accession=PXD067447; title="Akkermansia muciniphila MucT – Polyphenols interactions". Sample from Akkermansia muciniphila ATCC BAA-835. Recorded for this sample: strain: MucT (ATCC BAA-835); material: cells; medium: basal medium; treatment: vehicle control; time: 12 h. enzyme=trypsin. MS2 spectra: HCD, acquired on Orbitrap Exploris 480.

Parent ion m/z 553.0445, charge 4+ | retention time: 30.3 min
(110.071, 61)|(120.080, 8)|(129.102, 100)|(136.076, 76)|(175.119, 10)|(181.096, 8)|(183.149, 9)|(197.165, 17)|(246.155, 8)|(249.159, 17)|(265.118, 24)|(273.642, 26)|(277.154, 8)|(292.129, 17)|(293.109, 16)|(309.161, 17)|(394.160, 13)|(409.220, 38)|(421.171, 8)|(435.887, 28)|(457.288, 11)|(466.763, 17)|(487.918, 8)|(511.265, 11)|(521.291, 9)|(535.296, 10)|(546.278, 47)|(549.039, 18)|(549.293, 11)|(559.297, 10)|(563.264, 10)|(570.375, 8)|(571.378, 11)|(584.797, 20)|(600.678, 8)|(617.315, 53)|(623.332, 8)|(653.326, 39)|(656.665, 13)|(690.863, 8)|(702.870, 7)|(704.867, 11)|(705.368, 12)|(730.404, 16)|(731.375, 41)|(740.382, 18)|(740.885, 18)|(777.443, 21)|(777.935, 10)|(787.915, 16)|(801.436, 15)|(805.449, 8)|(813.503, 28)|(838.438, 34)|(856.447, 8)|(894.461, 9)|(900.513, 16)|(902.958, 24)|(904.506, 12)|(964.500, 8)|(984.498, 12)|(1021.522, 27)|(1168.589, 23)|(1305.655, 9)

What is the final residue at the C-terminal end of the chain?
Arginine, R.

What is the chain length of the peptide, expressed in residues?
Peptide length = 19 residues.

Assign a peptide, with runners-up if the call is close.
{"KIYETIGVHFGYAIAHYAR": "very high, 99%"}

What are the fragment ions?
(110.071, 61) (imm H)|(120.080, 8) (imm F)|(129.102, 100) (?)|(136.076, 76) (imm Y)|(175.119, 10) (y1)|(181.096, 8) (?)|(183.149, 9) (?)|(197.165, 17) (?)|(246.155, 8) (y2)|(249.159, 17) (int(IY-CO))|(265.118, 24) (?)|(273.642, 26) (y4++)|(277.154, 8) (int(IY))|(292.129, 17) (int(GYA))|(293.109, 16) (?)|(309.161, 17) (y5++)|(394.160, 13) (int(YET))|(409.220, 38) (y3)|(421.171, 8) (?)|(435.887, 28) (y11+++)|(457.288, 11) (?)|(466.763, 17) (?)|(487.918, 8) (y13+++)|(511.265, 11) (y9++)|(521.291, 9) (b9++)|(535.296, 10) (?)|(546.278, 47) (y4)|(549.039, 18) (?)|(549.293, 11) (?)|(559.297, 10) (y15+++)|(563.264, 10) (?)|(570.375, 8) (?)|(571.378, 11) (?)|(584.797, 20) (y10++)|(600.678, 8) (?)|(617.315, 53) (y5)|(623.332, 8) (b11++)|(653.326, 39) (y11++)|(656.665, 13) (y17+++)|(690.863, 8) (?)|(702.870, 7) (?)|(704.867, 11) (b12++)|(705.368, 12) (b12++ M+1)|(730.404, 16) (y6)|(731.375, 41) (y13++)|(740.382, 18) (b13++)|(740.885, 18) (b13++ M+1)|(777.443, 21) (?)|(777.935, 10) (?)|(787.915, 16) (y14++)|(801.436, 15) (y7)|(805.449, 8) (b7)|(813.503, 28) (?)|(838.438, 34) (y15++)|(856.447, 8) (?)|(894.461, 9) (?)|(900.513, 16) (?)|(902.958, 24) (y16++)|(904.506, 12) (b8)|(964.500, 8) (y8)|(984.498, 12) (y17++)|(1021.522, 27) (y9)|(1168.589, 23) (y10)|(1305.655, 9) (y11)

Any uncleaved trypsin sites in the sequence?
1, on the C-terminal side of K1.